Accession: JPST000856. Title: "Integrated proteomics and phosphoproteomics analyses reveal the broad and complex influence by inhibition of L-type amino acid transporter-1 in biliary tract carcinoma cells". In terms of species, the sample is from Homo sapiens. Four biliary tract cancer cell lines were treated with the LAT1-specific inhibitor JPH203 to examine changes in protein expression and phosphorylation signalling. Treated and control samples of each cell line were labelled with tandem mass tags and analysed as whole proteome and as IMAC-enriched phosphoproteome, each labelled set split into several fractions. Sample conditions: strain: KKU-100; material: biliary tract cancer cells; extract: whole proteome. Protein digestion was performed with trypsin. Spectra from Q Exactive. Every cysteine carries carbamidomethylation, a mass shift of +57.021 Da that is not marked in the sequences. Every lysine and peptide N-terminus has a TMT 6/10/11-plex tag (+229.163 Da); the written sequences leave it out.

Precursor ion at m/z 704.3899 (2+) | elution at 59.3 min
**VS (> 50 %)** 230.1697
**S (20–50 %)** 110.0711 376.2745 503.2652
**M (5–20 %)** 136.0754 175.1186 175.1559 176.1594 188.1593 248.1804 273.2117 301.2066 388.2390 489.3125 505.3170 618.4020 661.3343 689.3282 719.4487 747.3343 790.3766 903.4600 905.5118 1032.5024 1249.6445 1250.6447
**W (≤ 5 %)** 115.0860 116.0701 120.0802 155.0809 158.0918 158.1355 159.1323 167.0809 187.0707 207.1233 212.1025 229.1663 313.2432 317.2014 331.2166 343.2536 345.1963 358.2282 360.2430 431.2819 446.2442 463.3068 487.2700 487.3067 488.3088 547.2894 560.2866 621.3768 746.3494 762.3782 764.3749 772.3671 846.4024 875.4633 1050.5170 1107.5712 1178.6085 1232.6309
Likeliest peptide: ASN(deam)GETLEK - very high, 99%
PTMs: deamidation on N3; Precursor error: -0.4 ppm; Bond coverage: 8 of 8; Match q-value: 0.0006; Source protein: Migration and invasion enhancer 1 (MIEN1, Q9BRT3); Protein positions: 96-104; Order not fixed by the main ion series: none
Fragment annotation: [(230.1697, "tag ion"), (376.2745, "y1"), (503.2652, "b3"), (689.3282, "b5"), (301.2066, "b1"), (273.2117, "a1"), (905.5118, "y6"), (505.3170, "y2"), (790.3766, "b6"), (661.3343, "a5"), (1032.5024, "b8"), (618.4020, "y3"), (903.4600, "b7"), (719.4487, "y4"), (388.2390, "b2"), (762.3782, "a6"), (1107.5712, "y8"), (487.3067, "y2-H2O"), (560.2866, "b4"), (772.3671, "b6-H2O"), (360.2430, "a2"), (875.4633, "a7")]